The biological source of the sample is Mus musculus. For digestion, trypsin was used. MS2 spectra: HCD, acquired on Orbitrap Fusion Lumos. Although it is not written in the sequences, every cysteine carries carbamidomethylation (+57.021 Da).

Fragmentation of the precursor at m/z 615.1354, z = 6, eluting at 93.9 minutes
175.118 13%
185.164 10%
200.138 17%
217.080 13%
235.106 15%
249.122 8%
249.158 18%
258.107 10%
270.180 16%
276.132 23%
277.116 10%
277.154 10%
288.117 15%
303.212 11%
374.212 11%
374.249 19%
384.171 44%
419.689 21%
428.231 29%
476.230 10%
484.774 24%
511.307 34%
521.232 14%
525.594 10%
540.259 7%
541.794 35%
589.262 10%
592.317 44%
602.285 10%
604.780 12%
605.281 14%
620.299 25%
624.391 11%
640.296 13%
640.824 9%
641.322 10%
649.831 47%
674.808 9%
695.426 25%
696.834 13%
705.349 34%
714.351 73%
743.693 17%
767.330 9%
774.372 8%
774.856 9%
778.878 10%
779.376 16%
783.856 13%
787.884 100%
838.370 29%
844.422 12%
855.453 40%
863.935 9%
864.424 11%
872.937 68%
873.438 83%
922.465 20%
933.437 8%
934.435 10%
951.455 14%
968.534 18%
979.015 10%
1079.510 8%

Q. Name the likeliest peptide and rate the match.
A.
* FQSSAVM(+15.99)ALQEASEAYLVGLFEDTNLCAIHAKR (confidence 99%)

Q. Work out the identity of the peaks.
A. y(1) = 175.12, int(AK) = 200.14, int(SE) = 217.08, int(AY) = 235.11, int(FE-CO) = 249.12, int(YL-CO) = 249.16, int(QE) = 258.11, int(LVG) = 270.18, b(2) = 276.13, int(FE) = 277.12, int(YL) = 277.15, int(EAS) = 288.12, y(2) = 303.21, y(3) = 374.25, y(7) 2+ = 428.23, y(8) 2+ = 484.77, y(4) = 511.31, b(5) = 521.23, y(13) 3+ = 525.59, y(9) 2+ = 541.79, y(10) 2+ = 592.32, b(6)-H2O = 602.29, b(6) = 620.30, y(5) = 624.39, y(11)-H2O 2+ = 640.82, y(11)-NH3 2+ = 641.32, y(11) 2+ = 649.83, y(6) = 695.43, y(12)-H2O 2+ = 705.35, y(12) 2+ = 714.35, b(7) = 767.33, b(8)-CH4SO = 774.37, y(13)-H2O 2+ = 778.88, y(13)-NH3 2+ = 779.38, y(13) 2+ = 787.88, b(8) = 838.37, y(14) 2+ = 844.42, y(7) = 855.45, y(15)-H2O 2+ = 863.94, y(15)-NH3 2+ = 864.42, y(15) 2+ = 872.94, y(15) 2+ M+1 = 873.44, y(16) 2+ = 922.47, b(9)-H2O = 933.44, b(9)-NH3 = 934.44, b(9) = 951.46, y(8) = 968.53, y(17) 2+ = 979.02, b(10) = 1079.51

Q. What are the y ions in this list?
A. y1, y2, y3, y4, y5, y6, y7, y8, y9, y10, y11, y12, y13, y14, y15, y16 and y17.